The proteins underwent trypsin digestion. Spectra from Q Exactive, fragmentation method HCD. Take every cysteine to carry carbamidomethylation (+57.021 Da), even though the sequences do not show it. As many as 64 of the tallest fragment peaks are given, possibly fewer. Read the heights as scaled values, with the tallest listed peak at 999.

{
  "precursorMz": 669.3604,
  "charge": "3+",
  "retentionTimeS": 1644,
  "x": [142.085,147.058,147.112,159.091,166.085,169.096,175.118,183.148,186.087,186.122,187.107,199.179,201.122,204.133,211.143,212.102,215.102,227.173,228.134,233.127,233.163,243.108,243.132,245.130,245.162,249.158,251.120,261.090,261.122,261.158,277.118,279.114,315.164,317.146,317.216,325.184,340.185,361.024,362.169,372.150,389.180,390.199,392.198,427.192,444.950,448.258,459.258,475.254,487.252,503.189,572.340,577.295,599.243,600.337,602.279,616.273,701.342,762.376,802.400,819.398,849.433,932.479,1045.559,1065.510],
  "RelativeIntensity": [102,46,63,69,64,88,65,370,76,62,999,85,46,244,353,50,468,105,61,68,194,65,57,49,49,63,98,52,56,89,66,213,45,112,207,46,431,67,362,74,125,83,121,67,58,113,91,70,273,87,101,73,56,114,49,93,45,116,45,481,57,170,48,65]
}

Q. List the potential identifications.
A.
1. DVFIPLEFLIGGQEMLGK (prob. 99%)

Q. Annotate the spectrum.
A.
147.11 y1
204.13 y2
317.22 y3
448.26 y4
577.30 y5
762.38 y7
819.40 y8
932.48 y9
1045.56 y10
215.10 b2
362.17 b3
475.25 b4
186.12 y2-H2O
187.11 a2
183.15 int. IP-CO
186.09 int. GQ
199.18 int. LI-CO
211.14 int. IP
227.17 int. LI
228.13 int. IGG
233.16 int. FI-CO
243.11 int. GGQ
243.13 int. LE
245.13 int. ML
261.09 int. EM
261.16 int. FI
277.12 int. EF
340.19 int. PLE
372.15 int. GGQE
390.20 int. LEF
487.25 int. PLEF
600.34 int. PLEFL

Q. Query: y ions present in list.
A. y1, y2, y3, y4, y5, y7, y8, y9 and y10.

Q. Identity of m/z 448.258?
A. Assignment for m/z 448.258: y4, i.e. the last 4 residues (MLGK), charge 1+.